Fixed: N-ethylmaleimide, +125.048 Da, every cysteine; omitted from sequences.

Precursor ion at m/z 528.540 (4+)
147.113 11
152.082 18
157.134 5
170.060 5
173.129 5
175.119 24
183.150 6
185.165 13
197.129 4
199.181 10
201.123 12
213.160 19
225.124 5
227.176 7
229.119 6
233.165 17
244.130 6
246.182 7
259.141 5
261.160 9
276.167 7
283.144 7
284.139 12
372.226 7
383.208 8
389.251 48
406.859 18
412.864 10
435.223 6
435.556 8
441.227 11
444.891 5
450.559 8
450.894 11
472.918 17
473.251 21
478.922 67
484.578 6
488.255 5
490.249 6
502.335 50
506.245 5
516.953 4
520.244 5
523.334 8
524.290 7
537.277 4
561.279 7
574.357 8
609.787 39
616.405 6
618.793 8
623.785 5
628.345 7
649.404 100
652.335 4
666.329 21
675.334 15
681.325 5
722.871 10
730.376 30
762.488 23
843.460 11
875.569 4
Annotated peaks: {"175.119": "y1", "276.167": "y2", "389.251": "y3", "502.335": "y4", "649.404": "y5", "762.488": "y6", "875.569": "y7", "561.279": "b9++", "618.793": "b10++", "412.864": "b10+++", "675.334": "b11++", "450.559": "b11+++", "488.255": "b12+++", "537.277": "b13+++", "259.141": "y2-NH3", "372.226": "y3-NH3", "609.787": "b10-H2O++", "666.329": "b11-H2O++", "722.871": "b12-H2O++", "152.082": "a1", "524.290": "precursor-NH3++++", "199.181": "internal LL-CO", "201.123": "internal DL-CO", "227.176": "internal LL", "229.119": "internal DL", "233.165": "internal LF-CO", "244.130": "internal KD", "261.160": "internal LF", "450.894": "b11+++ iso1"}
Peptide: [Acetyl]-HFRPPDSNKDLLFILTR
Reliability: 0.70
Observed mass: 2110.131 Da

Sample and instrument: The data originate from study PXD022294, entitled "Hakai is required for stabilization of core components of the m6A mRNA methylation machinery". The sample under study is from Drosophila melanogaster. Experimental condition: strain: S2R+; material: cells; genotype: control knockdown (lacZ dsRNA). Cleaved with trypsin. Setup: Q Exactive Plus, HCD.